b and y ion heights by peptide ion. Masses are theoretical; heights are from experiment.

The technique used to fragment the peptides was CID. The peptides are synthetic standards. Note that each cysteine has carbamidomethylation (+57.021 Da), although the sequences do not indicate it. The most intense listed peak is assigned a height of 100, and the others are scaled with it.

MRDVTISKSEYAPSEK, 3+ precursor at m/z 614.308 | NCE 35
276.16 2 y2+
288.15 3 b2+
363.19 3 y3+
402.21 2 b7++
403.18 8 b3+
455.71 3 y8++
460.24 39 y4+
466.26 8 b8++
502.24 9 b4+
509.77 25 b9++
519.76 18 y9++
531.28 24 y5+
563.27 12 y10++
574.29 26 b10++
603.29 22 b5+
655.82 5 b11++
670.34 3 y12++
691.34 17 b12++
694.34 57 y6+
716.38 76 b6+
719.87 9 y13++
739.87 1 b13++
777.39 8 y14++
783.39 6 b14++
803.41 62 b7+
823.38 35 y7+
847.91 26 b15++
910.42 100 y8+
931.50 28 b8+
1038.51 5 y9+
1125.54 5 y10+
1381.68 2 b12+

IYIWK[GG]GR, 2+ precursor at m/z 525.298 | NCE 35
175.12 2 y1+
232.14 14 y2+
277.15 59 b2+
330.68 3 y4++
387.22 40 y5++
390.24 28 b3+
468.76 23 y6++
474.28 28 y3+
576.32 5 b4+
660.36 81 y4+
773.44 100 y5+
818.46 11 b5+
875.48 2 b6+
936.51 9 y6+

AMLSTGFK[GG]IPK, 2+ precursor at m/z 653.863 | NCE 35
203.08 11 b2+
244.17 53 y2+
316.17 16 b3+
357.25 20 y3+
373.73 1 y5++
403.20 11 b4+
452.77 9 y7++
475.74 2 b8++
496.28 14 y8++
504.25 6 b5+
532.28 18 b9++
552.82 80 y9++
561.27 6 b6+
580.81 6 b10++
599.39 25 y4+
618.34 14 y10++
708.34 7 b7+
746.46 30 y5+
803.48 69 y6+
904.53 43 y7+
950.48 21 b8+
991.56 65 y8+
1063.56 100 b9+
1104.64 19 y9+
1160.61 4 b10+

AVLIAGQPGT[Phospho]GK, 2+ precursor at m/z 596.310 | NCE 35
171.11 2 b2+
204.13 2 y2+
284.20 19 b3+
334.14 13 y6++
362.65 1 y7++
385.15 3 y3+
397.28 14 b4+
398.17 3 y8++
442.17 3 y4+
454.72 3 y9++
468.32 27 b5+
511.26 100 y10++
525.34 11 b6+
539.22 59 y5+
560.79 13 y11++
653.40 25 b7+
667.28 2 y6+
724.30 45 y7+
795.34 36 y8+
807.47 2 b9+
908.42 10 y9+
1021.51 6 y10+
1045.51 5 b11+

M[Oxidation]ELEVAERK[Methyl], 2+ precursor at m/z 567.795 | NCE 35
161.13 2 y1+
259.16 12 y4++
277.09 16 b2+
308.69 7 y5++
317.23 100 y2+
373.21 5 y6++
390.17 33 b3+
429.76 76 y7++
446.27 9 y3+
487.73 14 b8++
494.28 10 y8++
517.31 47 y4+
519.21 40 b4+
616.38 58 y5+
618.28 11 b5+
689.32 7 b6+
745.42 49 y6+
818.36 29 b7+
858.50 28 y7+
974.46 14 b8+
987.55 3 y8+

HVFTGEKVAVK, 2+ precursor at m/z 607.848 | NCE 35
237.13 37 b2+
246.18 2 y2+
317.22 4 y3+
365.73 15 y7++
384.20 6 b3+
400.21 1 b7++
416.29 6 y4+
449.74 4 b8++
485.25 12 b4+
489.78 2 y9++
534.80 15 b10++
539.32 19 y10++
542.27 3 b5+
544.38 8 y5+
671.31 7 b6+
730.45 7 y7+
799.41 3 b7+
831.49 37 y8+
898.48 3 b8+
969.52 6 b9+
978.56 100 y9+
1068.58 17 b10+
1077.63 7 y10+